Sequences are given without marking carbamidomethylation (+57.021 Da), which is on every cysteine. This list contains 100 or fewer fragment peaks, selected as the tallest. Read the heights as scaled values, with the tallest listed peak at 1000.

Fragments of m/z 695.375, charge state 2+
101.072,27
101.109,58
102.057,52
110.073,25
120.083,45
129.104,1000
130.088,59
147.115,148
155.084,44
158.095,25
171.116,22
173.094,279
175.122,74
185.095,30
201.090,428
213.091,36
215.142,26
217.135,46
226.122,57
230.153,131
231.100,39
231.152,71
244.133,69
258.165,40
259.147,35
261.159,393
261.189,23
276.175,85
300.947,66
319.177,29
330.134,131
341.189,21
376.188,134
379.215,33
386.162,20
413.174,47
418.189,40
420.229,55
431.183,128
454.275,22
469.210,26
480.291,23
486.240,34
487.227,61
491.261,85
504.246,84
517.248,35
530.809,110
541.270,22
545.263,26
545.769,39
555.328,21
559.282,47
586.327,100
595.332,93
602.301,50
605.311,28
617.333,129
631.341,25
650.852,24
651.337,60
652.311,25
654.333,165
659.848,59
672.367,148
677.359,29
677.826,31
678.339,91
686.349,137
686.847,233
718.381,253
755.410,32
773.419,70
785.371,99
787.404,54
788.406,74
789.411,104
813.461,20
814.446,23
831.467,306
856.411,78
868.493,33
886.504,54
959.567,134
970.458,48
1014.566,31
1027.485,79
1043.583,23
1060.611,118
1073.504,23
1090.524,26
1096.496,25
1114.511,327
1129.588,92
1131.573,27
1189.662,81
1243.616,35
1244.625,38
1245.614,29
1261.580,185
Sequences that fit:
1. AEETKLTLQDNK	99%
Modified residues: none; Formula: C58H100N16O23; Intensity explained: 63%; Backbone bonds with an ion: 11 of 11; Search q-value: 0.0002; Protein match: Asp23/Gls24 family envelope stress response protein (RAK27_06650, A0AAW9K7S1); Residues: 2-13; Order taken from the database: none
Peaks accounted for:
129.104,y1-H2O
201.090,b2
261.159,y2
831.467,y7
173.094,a2
718.381,y6
672.367,b6
147.115,y1
376.188,y3
959.567,y8
330.134,b3
230.153,int(TK)
617.333,y5
431.183,b4
1060.611,y9
530.809,y9++
586.327,y10-H2O++
595.332,y10++
1129.588,b10
504.246,y4
1189.662,y10
773.419,b7
244.133,y2-NH3
487.227,y4-NH3
651.337,y11-NH3++
130.088,y1-NH3
659.848,y11++
101.109,imm K
886.504,b8
102.057,imm E
559.282,b5
413.174,b4-H2O
231.100,int(ET)
213.091,int(ET-H2O)
486.240,y4-H2O
868.493,b8-H2O
755.410,b7-H2O
1014.566,b9
101.072,imm Q
215.142,int(LT)
650.852,y11-H2O++
1043.583,y9-NH3
480.291,y8++
814.446,y7-NH3
541.270,b5-H2O
813.461,y7-H2O
Probable second peptide in the scan: KFSGNAMYATSGR (2+), giving y1 175.122, b2 276.175, y3 319.177, b4 420.229, y5 491.261, b6 605.311, y6 654.333, y7 785.371, y8 856.411, b9 970.458, y11 1114.511, y12 1261.580

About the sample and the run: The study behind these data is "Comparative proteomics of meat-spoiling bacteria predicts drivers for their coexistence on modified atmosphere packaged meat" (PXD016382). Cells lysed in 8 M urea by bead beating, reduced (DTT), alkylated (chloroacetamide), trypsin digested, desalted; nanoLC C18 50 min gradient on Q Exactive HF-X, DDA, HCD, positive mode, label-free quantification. Sample conditions: material: bacterial cells; medium: meat simulation medium; time: exponential growth phase. Digested with trypsin. Instrument: Q Exactive HF-X; fragmentation: HCD.